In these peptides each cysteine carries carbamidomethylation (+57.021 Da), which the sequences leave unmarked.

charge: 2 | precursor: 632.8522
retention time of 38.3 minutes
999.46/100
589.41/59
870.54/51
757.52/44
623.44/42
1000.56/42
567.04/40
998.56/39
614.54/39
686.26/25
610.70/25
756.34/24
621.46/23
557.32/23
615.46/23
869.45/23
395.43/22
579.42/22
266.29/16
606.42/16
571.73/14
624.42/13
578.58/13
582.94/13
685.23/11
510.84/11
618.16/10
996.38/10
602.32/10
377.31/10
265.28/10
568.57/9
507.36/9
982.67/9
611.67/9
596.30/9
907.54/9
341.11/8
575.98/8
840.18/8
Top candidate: MK[Label:13C(6)]EIAEAYLGK[Label:13C(6)]
P(correct): 99%
Calculated monoisotopic mass: 1263.6936 Da | Matched intensity: 45% | Backbone bonds with an ion: 5 of 10 | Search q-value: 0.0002 | Precursor neutral mass: 1263.690 Da | Order taken from the database: M1-K2, A7-K11
Peak identities: 266.29 [b2]; 377.31 [b3-18]; 395.43 [b3]; 557.32 [y5]; 579.42 [b5]; 623.44 [precursor-18^2+]; 686.26 [y6]; 757.52 [y7]; 870.54 [y8]; 982.67 [y9-17]; 999.46 [y9]; 1000.56 [y9 13C]

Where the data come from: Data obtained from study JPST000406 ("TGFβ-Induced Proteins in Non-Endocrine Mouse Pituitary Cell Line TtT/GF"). organism=Mus musculus. Conditions of this sample: strain: TtT/GF; material: cultured cells; silac mix: vehicle (light) and TGFβ (heavy); fraction: fraction 10. For digestion, trypsin was used. The mass spectrometer used for acquisition was LTQ Orbitrap. Fragment masses are of low resolution, good to about 0.5 m/z.